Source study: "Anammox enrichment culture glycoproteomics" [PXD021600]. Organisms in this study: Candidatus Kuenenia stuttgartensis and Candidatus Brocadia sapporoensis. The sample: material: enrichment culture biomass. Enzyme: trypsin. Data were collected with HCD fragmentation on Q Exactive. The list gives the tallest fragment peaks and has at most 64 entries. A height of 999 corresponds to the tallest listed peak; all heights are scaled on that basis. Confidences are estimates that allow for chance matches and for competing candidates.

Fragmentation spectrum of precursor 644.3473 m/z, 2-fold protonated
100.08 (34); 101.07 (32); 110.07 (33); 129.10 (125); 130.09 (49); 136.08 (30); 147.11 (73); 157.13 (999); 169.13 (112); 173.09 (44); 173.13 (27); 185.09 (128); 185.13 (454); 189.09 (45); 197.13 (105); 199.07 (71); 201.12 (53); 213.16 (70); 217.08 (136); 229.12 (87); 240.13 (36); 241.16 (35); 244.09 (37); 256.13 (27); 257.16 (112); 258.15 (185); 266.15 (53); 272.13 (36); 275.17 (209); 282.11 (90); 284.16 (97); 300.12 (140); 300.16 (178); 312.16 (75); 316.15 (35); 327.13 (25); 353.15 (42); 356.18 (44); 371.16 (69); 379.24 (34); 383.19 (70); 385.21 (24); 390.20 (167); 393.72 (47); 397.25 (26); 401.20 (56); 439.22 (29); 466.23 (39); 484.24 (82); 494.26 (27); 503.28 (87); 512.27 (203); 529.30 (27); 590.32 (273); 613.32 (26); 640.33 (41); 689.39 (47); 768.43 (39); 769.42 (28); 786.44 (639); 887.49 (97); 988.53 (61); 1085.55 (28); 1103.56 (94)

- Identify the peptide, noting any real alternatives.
  ALDTTPVSLDQK - confident

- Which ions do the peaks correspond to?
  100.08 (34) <unassigned>; 101.07 (32) <Q immonium>; 110.07 (33) <unassigned>; 129.10 (125) <y1-H2O>; 130.09 (49) <y1-NH3>; 136.08 (30) <unassigned>; 147.11 (73) <y1>; 157.13 (999) <a2>; 169.13 (112) <PV-CO internal>; 173.09 (44) <unassigned>; 173.13 (27) <SL-CO internal>; 185.09 (128) <unassigned>; 185.13 (454) <b2>; 189.09 (45) <DT-CO internal>; 197.13 (105) <PV internal>; 199.07 (71) <DT-H2O internal>; 201.12 (53) <SL internal>; 213.16 (70) <unassigned>; 217.08 (136) <DT internal>; 229.12 (87) <LD internal>; 240.13 (36) <unassigned>; 241.16 (35) <unassigned>; 244.09 (37) <DQ internal>; 256.13 (27) <unassigned>; 257.16 (112) <y2-H2O>; 258.15 (185) <y2-NH3>; 266.15 (53) <PVS-H2O internal>; 272.13 (36) <unassigned>; 275.17 (209) <y2>; 282.11 (90) <unassigned>; 284.16 (97) <PVS internal>; 300.12 (140) <unassigned>; 300.16 (178) <b3>; 312.16 (75) <unassigned>; 316.15 (35) <SLD internal>; 327.13 (25) <unassigned>; 353.15 (42) <unassigned>; 356.18 (44) <unassigned>; 371.16 (69) <unassigned>; 379.24 (34) <unassigned>; 383.19 (70) <b4-H2O>; 385.21 (24) <y7-NH3++>; 390.20 (167) <y3>; 393.72 (47) <y7++>; 397.25 (26) <PVSL internal>; 401.20 (56) <b4>; 439.22 (29) <unassigned>; 466.23 (39) <unassigned>; 484.24 (82) <b5-H2O>; 494.26 (27) <unassigned>; 503.28 (87) <y4>; 512.27 (203) <PVSLD internal>; 529.30 (27) <unassigned>; 590.32 (273) <y5>; 613.32 (26) <unassigned>; 640.33 (41) <PVSLDQ internal>; 689.39 (47) <y6>; 768.43 (39) <y7-H2O>; 769.42 (28) <y7-NH3>; 786.44 (639) <y7>; 887.49 (97) <y8>; 988.53 (61) <y9>; 1085.55 (28) <y10-H2O>; 1103.56 (94) <y10>